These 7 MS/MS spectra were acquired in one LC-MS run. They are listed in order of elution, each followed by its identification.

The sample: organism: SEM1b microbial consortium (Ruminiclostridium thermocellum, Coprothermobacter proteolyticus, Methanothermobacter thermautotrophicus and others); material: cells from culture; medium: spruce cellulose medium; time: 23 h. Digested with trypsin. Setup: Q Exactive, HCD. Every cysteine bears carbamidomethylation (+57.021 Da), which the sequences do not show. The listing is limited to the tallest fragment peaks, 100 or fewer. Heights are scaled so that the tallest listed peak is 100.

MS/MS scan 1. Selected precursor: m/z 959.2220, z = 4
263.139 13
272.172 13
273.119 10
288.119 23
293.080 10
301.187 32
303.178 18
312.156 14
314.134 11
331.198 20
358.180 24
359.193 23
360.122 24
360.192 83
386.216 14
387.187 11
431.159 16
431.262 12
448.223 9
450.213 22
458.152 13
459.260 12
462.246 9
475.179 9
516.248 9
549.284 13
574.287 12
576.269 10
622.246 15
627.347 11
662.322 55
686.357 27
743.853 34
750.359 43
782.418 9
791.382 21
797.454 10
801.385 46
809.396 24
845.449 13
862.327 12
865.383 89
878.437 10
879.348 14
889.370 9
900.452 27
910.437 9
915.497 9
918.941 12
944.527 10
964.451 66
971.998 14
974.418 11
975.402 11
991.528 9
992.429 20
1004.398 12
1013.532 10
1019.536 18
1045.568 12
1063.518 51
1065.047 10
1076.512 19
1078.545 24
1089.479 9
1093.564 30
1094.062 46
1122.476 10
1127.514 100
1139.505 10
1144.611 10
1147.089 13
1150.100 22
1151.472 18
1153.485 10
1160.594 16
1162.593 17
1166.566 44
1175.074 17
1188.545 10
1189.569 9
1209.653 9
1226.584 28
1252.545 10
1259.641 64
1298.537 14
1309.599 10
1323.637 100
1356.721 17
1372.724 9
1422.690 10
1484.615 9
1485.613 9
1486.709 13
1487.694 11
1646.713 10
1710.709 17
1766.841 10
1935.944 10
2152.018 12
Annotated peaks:
273.119 internal TGN
303.178 y3
312.156 internal DPV
314.134 internal TDP
360.192 internal PVY
386.216 y4-CH4SO
387.187 internal AVTD
431.262 internal IFGL
450.213 y4
458.152 b5-NH3
459.260 internal VYPV
475.179 b5
549.284 y5
574.287 internal PVYVD
622.246 b6
662.322 y12++
686.357 y7-CH4SO
743.853 y13++
750.359 y7
801.385 y8-CH4SO
862.327 b8-NH3
865.383 y8
879.348 b8
900.452 y9-CH4SO
910.437 b17-NH3++
918.941 b17++
964.451 y9
974.418 b9-H2O
975.402 b9-NH3
992.429 b9
1063.518 y10-CH4SO
1076.512 b20++
1122.476 b10-NH3
1127.514 y10
1139.505 b10
1162.593 y11-CH4SO
1226.584 y11
1259.641 y12-CH4SO
1309.599 b12
1323.637 y12
1486.709 y13
1935.944 b18
2152.018 b20
Best hit: SDTGNFQEIFGLDNKVAVTDPVYPVYVDSNVM[Oxidation]AGR (high, 90%)

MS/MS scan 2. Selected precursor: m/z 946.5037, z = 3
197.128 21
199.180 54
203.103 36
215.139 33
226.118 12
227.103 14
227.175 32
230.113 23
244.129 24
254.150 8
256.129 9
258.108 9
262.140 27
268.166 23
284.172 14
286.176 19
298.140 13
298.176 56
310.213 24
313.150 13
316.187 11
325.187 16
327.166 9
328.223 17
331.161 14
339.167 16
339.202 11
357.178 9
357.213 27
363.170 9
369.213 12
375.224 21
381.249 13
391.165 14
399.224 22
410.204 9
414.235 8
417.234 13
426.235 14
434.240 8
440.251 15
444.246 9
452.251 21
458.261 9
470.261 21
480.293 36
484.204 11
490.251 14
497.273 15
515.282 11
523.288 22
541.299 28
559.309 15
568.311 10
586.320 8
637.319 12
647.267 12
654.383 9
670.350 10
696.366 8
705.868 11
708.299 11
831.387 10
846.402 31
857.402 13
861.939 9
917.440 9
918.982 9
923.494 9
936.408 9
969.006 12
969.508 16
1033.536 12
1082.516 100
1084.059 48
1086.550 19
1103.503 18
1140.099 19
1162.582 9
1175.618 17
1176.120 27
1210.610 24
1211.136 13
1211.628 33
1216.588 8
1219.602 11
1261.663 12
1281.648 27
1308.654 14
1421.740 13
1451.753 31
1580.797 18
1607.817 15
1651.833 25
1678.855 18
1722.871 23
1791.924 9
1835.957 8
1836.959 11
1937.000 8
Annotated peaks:
203.103 b2
244.129 y2-H2O
258.108 internal AEG
262.140 y2
268.166 internal LTA-H2O
286.176 internal LTA
298.176 b3-H2O
313.150 internal TQT-H2O
316.187 b3
331.161 internal TQT
357.213 y3-H2O
375.224 y3
399.224 b4-H2O
414.235 internal AITQ
417.234 b4
444.246 internal ITQT
470.261 b5-H2O
490.251 y4
541.299 b6-H2O
559.309 b6
637.319 y5
654.383 b7-H2O
708.299 internal PQGYFD
857.402 y7
861.939 y16++
969.006 y18++
969.508 y18++ iso1
1082.516 y9
1140.099 y21++
1175.618 y22++
1176.120 y22++ iso1
1210.610 y10
1211.136 y23++
1211.628 y23++ iso1
1261.663 y24++
1281.648 y11
1451.753 y13
1580.797 y14
1651.833 y15
1722.871 y16
1835.957 y17
1836.959 y17 iso1
1937.000 y18
Best hit: TTLTAAITQTLAAEGLAKPQGYFDIDK (very high, 99%)

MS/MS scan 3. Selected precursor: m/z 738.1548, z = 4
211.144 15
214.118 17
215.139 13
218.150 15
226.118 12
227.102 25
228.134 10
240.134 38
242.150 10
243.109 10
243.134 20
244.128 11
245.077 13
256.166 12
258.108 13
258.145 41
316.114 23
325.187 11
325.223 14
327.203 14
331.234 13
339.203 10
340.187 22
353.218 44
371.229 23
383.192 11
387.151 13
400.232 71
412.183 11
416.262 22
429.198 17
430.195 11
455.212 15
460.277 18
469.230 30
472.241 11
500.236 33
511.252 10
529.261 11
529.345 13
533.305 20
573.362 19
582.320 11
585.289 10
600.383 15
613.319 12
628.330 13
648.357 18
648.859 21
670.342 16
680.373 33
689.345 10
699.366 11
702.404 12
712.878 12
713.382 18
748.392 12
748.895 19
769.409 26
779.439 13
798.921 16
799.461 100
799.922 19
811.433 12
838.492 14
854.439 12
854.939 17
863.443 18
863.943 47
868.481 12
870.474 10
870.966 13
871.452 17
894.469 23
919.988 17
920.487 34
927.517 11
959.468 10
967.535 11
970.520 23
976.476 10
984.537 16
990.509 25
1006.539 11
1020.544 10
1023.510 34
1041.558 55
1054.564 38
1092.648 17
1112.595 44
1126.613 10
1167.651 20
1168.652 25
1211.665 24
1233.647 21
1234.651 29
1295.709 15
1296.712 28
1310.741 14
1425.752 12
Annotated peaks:
218.150 y2
226.118 internal GAP
228.134 internal VAG
242.150 internal AIG
243.109 internal AGGG
244.128 internal AAT
256.166 internal GVV
316.114 internal EDA
327.203 internal GVVA
331.234 y3
340.187 internal PEI
400.232 y7++
429.198 b4
430.195 internal EDGK
460.277 y4
469.230 internal PEIE
500.236 b5
573.362 y5
613.319 b6
670.342 b7
702.404 y6
769.409 b8
799.461 y7
811.433 b17-H2O++
868.481 b9
927.517 y9
970.520 y20++
984.537 y10
1041.558 y11
1112.595 y12
1211.665 y13
1310.741 y14
Best hit: AIEDAIGVVAATVEDGKVVAGGGAPEIEIAK (very high, 99%)
Probably mixed in: EVDKPFLM[Oxidation]PIEDVFSITGR/3 at m/z 737.04, with b4 472.241, y5 533.305, y6 680.373, y7 779.439, y8 894.469, b8 976.476, y9 1023.510, y11 1233.647

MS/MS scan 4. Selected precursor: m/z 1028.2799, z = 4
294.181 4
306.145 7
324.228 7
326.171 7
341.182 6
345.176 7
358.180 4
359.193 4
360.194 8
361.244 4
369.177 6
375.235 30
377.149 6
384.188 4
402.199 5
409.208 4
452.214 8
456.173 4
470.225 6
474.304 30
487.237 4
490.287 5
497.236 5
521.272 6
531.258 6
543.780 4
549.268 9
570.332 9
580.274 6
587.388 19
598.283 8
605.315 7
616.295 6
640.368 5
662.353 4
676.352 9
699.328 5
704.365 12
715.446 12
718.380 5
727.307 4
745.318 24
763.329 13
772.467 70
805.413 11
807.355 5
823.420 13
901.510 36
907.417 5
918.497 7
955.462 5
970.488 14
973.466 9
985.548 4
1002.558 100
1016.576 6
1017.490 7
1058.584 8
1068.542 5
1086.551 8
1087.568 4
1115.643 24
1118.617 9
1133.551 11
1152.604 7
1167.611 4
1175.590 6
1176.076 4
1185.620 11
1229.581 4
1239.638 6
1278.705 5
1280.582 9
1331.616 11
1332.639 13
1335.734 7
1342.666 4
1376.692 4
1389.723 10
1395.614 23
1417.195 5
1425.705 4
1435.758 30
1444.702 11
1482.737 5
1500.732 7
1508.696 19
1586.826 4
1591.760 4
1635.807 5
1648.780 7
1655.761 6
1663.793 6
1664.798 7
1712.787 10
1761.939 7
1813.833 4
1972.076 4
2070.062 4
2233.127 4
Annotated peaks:
324.228 internal PIL
326.171 internal IPD
358.180 internal M[Oxidation]PI
359.193 internal GSIT
360.194 internal LVM[Oxidation]
369.177 b4-H2O
375.235 y3
377.149 internal TQM[Oxidation]
456.173 internal PQDD
470.225 b5-H2O
474.304 y4
570.332 internal PILVM[Oxidation]
587.388 y5
598.283 b6-H2O
616.295 b6
699.328 b7-CH4SO
715.446 y6
745.318 b7-H2O
763.329 b7
772.467 y7
901.510 y8
955.462 b9-H2O
973.466 b9
1002.558 y9
1068.542 b10-H2O
1086.551 b10
1115.643 y10
1167.611 b11-H2O
1185.620 b11
1278.705 y11
1335.734 y12
1389.723 y25++
1655.761 b15-NH3
1761.939 y16
1972.076 y18
Best hit: EGSITQM[Oxidation]PILVM[Oxidation]PQDDITHPIPDLTGYITEGQIVLSR (very high, 99%)

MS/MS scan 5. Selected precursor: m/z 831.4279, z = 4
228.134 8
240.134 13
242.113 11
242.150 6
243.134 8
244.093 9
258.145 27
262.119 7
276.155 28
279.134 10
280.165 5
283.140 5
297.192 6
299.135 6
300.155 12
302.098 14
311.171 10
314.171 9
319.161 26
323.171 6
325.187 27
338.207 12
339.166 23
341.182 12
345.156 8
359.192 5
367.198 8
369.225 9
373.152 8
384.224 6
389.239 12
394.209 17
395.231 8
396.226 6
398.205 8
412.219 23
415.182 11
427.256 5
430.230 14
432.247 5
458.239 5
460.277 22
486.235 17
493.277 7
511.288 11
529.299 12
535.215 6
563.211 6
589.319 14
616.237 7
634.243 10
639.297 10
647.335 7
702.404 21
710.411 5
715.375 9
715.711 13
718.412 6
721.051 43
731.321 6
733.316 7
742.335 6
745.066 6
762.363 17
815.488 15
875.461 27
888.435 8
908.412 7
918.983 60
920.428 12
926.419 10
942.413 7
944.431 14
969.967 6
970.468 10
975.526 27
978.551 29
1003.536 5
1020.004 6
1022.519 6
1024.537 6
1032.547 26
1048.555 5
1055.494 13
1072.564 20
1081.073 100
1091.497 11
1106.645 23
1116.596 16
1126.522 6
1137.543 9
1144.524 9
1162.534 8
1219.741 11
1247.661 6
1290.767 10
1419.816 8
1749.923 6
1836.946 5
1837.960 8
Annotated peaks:
228.134 internal NL
240.134 b3-H2O
243.134 internal IE
244.093 internal NE
258.145 b3
262.119 internal GGF
276.155 y2
283.140 internal APN
302.098 internal GDE
314.171 internal EAI
325.187 internal PNL
341.182 b4-H2O
359.192 b4
389.239 y3
396.226 internal APNL
412.219 b5-H2O
427.256 internal IIEA
430.230 b5
460.277 y4
511.288 b6-H2O
529.299 b6
589.319 y5
702.404 y6
710.411 y12++
721.051 y19+++
815.488 y7
875.461 y15++
918.983 y16++
926.419 b11-H2O
944.431 b11
975.526 y17++
978.551 y8
1022.519 y29+++
1032.547 y18++
1072.564 y19-NH3++
1081.073 y19++
1091.497 b12
1106.645 y9
1116.596 y20++
1144.524 b13-H2O
1162.534 b13
1219.741 y10
1290.767 y11
1419.816 y12
1749.923 y15
1836.946 y16
1837.960 y16 iso1
Best hit: GLSTAVGDEGGFAPNLSSNEEAIKYIIEAIEK (very high, 99%)

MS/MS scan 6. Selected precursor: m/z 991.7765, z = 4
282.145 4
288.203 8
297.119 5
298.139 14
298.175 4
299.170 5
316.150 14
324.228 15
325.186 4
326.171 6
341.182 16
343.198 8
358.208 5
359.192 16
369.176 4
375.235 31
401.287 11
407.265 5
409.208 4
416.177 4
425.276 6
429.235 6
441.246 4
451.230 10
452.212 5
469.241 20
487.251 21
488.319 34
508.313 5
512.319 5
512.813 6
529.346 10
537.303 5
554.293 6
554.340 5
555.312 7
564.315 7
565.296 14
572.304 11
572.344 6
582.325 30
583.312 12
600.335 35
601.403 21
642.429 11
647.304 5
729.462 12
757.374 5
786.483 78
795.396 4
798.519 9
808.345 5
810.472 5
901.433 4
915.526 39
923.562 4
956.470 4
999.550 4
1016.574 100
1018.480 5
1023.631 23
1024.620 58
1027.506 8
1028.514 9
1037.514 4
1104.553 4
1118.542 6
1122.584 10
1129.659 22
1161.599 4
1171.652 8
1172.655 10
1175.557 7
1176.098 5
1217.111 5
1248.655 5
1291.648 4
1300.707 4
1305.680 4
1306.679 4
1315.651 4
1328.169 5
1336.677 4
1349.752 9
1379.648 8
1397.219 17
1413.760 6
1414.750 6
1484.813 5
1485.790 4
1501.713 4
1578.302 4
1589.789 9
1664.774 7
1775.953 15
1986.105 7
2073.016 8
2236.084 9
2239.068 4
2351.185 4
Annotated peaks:
299.170 internal GQI
324.228 internal LPI
325.186 internal ITQ-H2O
326.171 internal IPD
341.182 b4-H2O
343.198 internal ITQ
358.208 y3-NH3
359.192 b4
375.235 y3
416.177 internal TEGQ
425.276 internal PILT
469.241 b5-H2O
487.251 b5
488.319 y4
572.344 a6
582.325 b6-H2O
583.312 b6-NH3
600.335 b6
601.403 y5
647.304 internal PDLTGY
729.462 y6
786.483 y7
810.472 b8
915.526 y8
923.562 b9
999.550 y9-NH3
1016.574 y9
1129.659 y10
1328.169 b25-NH3++
1336.677 b25++
1349.752 y12
1397.219 y25++
1589.789 b29++
1775.953 y16
1986.105 y18
Best hit: GSITQLPILTM[Oxidation]PEDDITHPIPDLTGYITEGQIILSR (very high, 99%)

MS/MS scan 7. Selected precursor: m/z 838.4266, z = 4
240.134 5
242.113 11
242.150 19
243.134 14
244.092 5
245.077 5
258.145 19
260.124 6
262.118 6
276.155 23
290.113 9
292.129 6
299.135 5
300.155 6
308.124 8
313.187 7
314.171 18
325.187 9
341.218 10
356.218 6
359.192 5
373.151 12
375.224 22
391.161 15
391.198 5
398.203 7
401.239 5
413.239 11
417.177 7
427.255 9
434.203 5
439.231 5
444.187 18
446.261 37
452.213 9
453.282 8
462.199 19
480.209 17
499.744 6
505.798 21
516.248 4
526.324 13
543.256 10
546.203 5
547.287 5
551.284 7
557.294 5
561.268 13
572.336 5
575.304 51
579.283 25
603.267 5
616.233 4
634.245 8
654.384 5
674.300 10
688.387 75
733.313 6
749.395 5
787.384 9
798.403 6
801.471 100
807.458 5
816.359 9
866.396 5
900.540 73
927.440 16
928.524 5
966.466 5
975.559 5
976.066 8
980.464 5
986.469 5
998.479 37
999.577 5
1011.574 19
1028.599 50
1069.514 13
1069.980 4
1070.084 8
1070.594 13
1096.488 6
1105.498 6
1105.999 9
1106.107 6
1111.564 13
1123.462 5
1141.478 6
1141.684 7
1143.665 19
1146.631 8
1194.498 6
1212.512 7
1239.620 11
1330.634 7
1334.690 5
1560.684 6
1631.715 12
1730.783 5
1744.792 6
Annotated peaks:
242.113 internal STA-H2O
242.150 internal IQ
243.134 internal LE
244.092 internal EGG
245.077 internal DE
258.145 y2-H2O
260.124 internal STA
262.118 internal GGF
276.155 y2
290.113 b3-H2O
300.155 internal EAV
308.124 b3
313.187 internal AIQ
314.171 internal EAI
325.187 internal PNL
341.218 internal IQV
356.218 internal ILE
359.192 internal STAV
375.224 y3
391.161 b4-H2O
401.239 y7++
413.239 internal LEAV
427.255 internal ILEA
446.261 y4
452.213 a5
453.282 internal PNLK
462.199 b5-H2O
480.209 b5
505.798 y9-H2O++
551.284 a6
557.294 y5-H2O
561.268 b6-H2O
575.304 y5
579.283 b6
688.387 y6
733.313 b8-H2O
801.471 y7
900.540 y8
1011.574 y9-NH3
1028.599 y9
1069.980 b21++
1070.084 y19++
1070.594 y19++ iso1
1096.488 b22-H2O++
1105.498 b22++
1105.999 b22++ iso1
1123.462 b12-H2O
1141.478 b12
1141.684 y10
1194.498 b13-H2O
1212.512 b13
Best hit: GYSTAVGDEGGFAPNLKTDEEAIQVILEAVEK (high, 90%)